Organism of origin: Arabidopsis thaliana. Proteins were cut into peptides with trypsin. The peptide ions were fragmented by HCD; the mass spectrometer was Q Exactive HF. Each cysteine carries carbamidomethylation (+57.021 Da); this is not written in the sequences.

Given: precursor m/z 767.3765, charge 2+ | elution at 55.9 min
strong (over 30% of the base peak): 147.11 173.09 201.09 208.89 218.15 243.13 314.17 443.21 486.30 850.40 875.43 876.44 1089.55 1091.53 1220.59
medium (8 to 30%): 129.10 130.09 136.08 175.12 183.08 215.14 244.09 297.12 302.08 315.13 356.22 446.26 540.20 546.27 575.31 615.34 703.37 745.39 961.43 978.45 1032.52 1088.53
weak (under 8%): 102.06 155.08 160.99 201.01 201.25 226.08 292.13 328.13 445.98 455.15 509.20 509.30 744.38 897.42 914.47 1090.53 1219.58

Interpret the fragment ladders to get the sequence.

Precursor m/z 767.3765, charge 2+, neutral mass 1532.738 Da.

The y series is read from the C-terminus and starts from water plus a proton (19.018):
y1 147.11: +128.09 = K
y2 218.15: +71.04 = A
y4 446.26: +228.11 = possibly D + L/I, or E + V, or M + P
y5 575.31: +129.05 = E
y6 703.37: +128.06 = Q
y7 850.40: +147.03 = M(+15.99)
y8 978.45: +128.05 = Q
y9 1091.53: +113.08 = L/I
y10 1220.59: +129.06 = E
From the end of the y ladder to the whole peptide (MH+): 313.16 = an unresolved gap

b-ion series, N-terminus onward, starting at 1.007 (a proton):
b2 201.09: +200.08 = possibly A + E
b3 314.17: +113.08 = L/I
b4 443.21: +129.04 = E

Putting the steps together: (200.08 Da)LELQM[Oxidation]QE(228.11 Da)AK. This is not a full sequence. Any L could be I.

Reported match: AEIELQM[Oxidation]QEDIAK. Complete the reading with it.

200.08 = AE (calculated 200.080)
228.11 = DI (calculated 228.111)
Peptide mass: 1532.739 Da (calculated).

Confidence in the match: confident
Fragment ions: 201.09 b2 | 218.15 y2 | 243.13 internal-EI | 1091.53 y9 | 1220.59 y10 | 850.40 y7 | 314.17 b3 | 147.11 y1 | 443.21 b4 | 173.09 a2 | 703.37 y6 | 978.45 y8 | 215.14 internal-EI-CO | 129.10 y1-H2O | 446.26 y4 | 961.43 y8-NH3 | 546.27 y9^2 | 130.09 y1-NH3 | 183.08 b2-H2O | 356.22 internal-IEL | 575.31 y5 | 102.06 imm E
Likely interfering peptide: EANEGGVMEEPLTR (2+, m/z 766.35): 175.12 y1 | 315.13 b3 | 486.30 y4 | 615.34 y5 | 875.43 y7